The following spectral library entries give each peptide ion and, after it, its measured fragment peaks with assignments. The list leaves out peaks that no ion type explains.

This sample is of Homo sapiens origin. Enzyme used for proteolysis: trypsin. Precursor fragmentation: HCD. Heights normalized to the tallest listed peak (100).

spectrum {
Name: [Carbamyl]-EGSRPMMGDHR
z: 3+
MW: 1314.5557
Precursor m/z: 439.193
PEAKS
102.055 [51%] imm(E)
104.053 [18%] imm(M)
110.072 [14%] imm(H)
145.061 [37%] a1
156.592 [6%] y2++
173.056 [26%] b1
175.119 [21%] y1
242.617 [9%] y4++
294.167 [5%] y2-H2O
301.161 [6%] internal-GSR
308.137 [2%] y5++
312.177 [82%] y2
409.194 [2%] y3-H2O
413.181 [2%] y7-H2O++
422.182 [4%] y7++
427.203 [3%] y3
433.516 [9%] p-NH3+++
456.184 [3%] b4-NH3
473.209 [3%] b4
484.225 [34%] y4
500.234 [2%] y8++
543.750 [11%] y9++
553.235 [2%] b5-NH3
563.255 [12%] y10-H2O++
572.260 [100%] y10++
615.266 [18%] y5
684.276 [9%] b6-NH3
701.302 [6%] b6
746.306 [2%] y6
832.343 [47%] b7
843.357 [5%] y7
987.365 [2%] b9-NH3
}
Probability: 0.99

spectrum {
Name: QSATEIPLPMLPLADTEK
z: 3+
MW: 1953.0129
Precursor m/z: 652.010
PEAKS
147.113 [17%] y1
342.183 [17%] internal-LPM
371.156 [9%] b4-NH3
387.206 [7%] y7++
389.166 [8%] internal-SATE
397.206 [16%] internal-PLAD
492.228 [6%] y4
499.214 [17%] b5-H2O
500.203 [6%] b5-NH3
517.225 [18%] b5
557.793 [5%] y10++
563.264 [16%] y5
612.295 [25%] b6-H2O
613.291 [6%] b6-NH3
630.308 [23%] b6
676.357 [6%] y6
727.366 [5%] b7
755.399 [7%] y7-H2O
773.403 [100%] y7
840.448 [8%] b8
869.471 [8%] y8-NH3
886.483 [18%] y8
1017.525 [6%] y9
1114.587 [30%] y10
}
Probability: 0.99

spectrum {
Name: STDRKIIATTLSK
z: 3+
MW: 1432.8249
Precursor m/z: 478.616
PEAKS
129.102 [66%] y1-H2O
130.086 [39%] y1-NH3
147.113 [42%] y1
157.134 [12%] internal-IA-CO
161.092 [26%] a2
171.076 [4%] b2-H2O
173.092 [4%] internal-AT
185.128 [8%] internal-IA
189.087 [22%] b2
201.123 [4%] internal-LS
216.133 [21%] y2-H2O
234.144 [51%] y2
256.129 [19%] internal-ATT-H2O
274.139 [4%] internal-ATT
342.195 [52%] b6-H2O++
347.228 [21%] y3
351.200 [64%] b6++
367.227 [4%] y7++
387.224 [7%] internal-IATT
400.229 [13%] internal-DRK
407.742 [24%] b7++
448.278 [23%] y4
449.605 [5%] y12+++
460.213 [10%] b4
472.614 [23%] p-H2O+++
535.304 [14%] b10-H2O++
549.324 [57%] y5
565.862 [12%] y10++
588.309 [79%] b5
602.349 [13%] y6-H2O
614.370 [4%] y11-H2O++
614.873 [5%] y11-H2O++ isotope
620.361 [100%] y6
623.379 [28%] y11++
673.399 [18%] a6
683.379 [8%] b6-H2O
701.393 [42%] b6
733.444 [48%] y7
}
Probability: 0.99